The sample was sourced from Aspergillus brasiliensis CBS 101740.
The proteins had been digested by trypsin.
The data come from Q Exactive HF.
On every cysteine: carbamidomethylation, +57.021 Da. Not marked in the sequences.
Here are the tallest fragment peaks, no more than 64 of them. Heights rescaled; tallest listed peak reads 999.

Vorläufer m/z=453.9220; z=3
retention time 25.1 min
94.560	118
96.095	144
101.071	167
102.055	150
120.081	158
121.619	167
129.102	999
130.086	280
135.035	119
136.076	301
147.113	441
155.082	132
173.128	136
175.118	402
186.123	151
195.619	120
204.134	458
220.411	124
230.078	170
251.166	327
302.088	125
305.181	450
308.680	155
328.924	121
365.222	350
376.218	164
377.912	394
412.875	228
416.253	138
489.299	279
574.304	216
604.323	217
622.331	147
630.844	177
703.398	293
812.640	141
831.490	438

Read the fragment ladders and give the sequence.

Converting the precursor at m/z 453.9220 (3+) to neutral mass gives 1358.744 Da.

y series, C-terminal residue first, counted from water plus a proton (19.018):
y1 147.113: +128.095 = K
y2 204.134: +57.021 = G
y3 305.181: +101.047 = T
y4 376.218: +71.037 = A
y5 489.299: +113.081 = L/I
y6 604.323: +115.024 = D
y7 703.398: +99.075 = V
y8 831.490: +128.092 = K
From the last y ion to the whole peptide (MH+): 528.26 = an unresolved gap

What the steps support is [528.26 Da]KVDLATGK; they leave the rest open. Any L could be I.

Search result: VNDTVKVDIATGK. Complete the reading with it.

VNDTV weighs 528.254, for the gap of 528.26.
Calculated mass 1358.741 Da; observed 1358.744 Da.

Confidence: high
Fragment assignments: {"147.11": "y1", "204.13": "y2", "305.18": "y3", "376.22": "y4", "489.30": "y5", "604.32": "y6", "703.40": "y7", "831.49": "y8", "416.25": "y8(2+)", "630.84": "y12(2+)", "129.10": "y1-H2O", "130.09": "y1-NH3", "622.33": "y12-NH3(2+)", "186.12": "a2"}